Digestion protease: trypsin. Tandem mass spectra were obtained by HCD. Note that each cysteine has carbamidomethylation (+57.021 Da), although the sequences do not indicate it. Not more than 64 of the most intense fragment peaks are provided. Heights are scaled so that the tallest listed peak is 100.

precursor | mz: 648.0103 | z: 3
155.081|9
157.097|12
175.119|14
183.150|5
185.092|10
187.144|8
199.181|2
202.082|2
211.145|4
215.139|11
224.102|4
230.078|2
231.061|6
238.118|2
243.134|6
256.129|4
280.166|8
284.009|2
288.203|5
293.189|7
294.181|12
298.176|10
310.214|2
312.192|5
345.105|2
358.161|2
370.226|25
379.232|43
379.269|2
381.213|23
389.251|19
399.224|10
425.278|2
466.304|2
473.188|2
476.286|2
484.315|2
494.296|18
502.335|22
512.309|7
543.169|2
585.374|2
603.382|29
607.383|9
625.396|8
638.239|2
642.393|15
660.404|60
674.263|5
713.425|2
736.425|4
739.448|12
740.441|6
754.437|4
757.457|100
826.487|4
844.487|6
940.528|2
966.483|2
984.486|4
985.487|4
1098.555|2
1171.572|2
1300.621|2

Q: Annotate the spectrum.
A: 175.119 y1, 288.203 y2, 389.251 y3, 502.335 y4, 603.382 y5, 660.404 y6, 757.457 y7, 379.232 y7++, 844.487 y8, 185.092 b2, 298.176 b3, 399.224 b4, 512.309 b5, 625.396 b6, 754.437 b7, 984.486 b9, 585.374 y5-H2O, 293.189 y5-H2O++, 642.393 y6-H2O, 739.448 y7-H2O, 370.226 y7-H2O++, 940.528 y9-H2O, 280.166 b3-H2O, 381.213 b4-H2O, 494.296 b5-H2O, 607.383 b6-H2O, 736.425 b7-H2O, 966.483 b9-H2O, 157.097 a2, 484.315 a5, 155.081 int PG, 183.150 int PL-CO, 187.144 int LT-CO, 202.082 int NS, 211.145 int PL, 215.139 int LT, 230.078 int DN, 231.061 int DD, 238.118 int PGT-H2O, 243.134 int LQ[Deamidated], 256.129 int PGT, 294.181 int PLT-H2O, 312.192 int PLT, 345.105 int DDN, 358.161 int LQ[Deamidated]D, 425.278 int PLTI, 473.188 int LQ[Deamidated]DD, 985.487 b9 13C

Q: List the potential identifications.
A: {"SPLTILQ[Deamidated]DDNSPGTLTLR": "very strong, 98%"}

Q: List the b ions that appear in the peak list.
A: b2, b3, b4, b5, b6, b7 and b9.

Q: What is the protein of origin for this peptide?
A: Cell division cycle-associated protein 3 (CDCA3, Q99618), residues 199 to 216.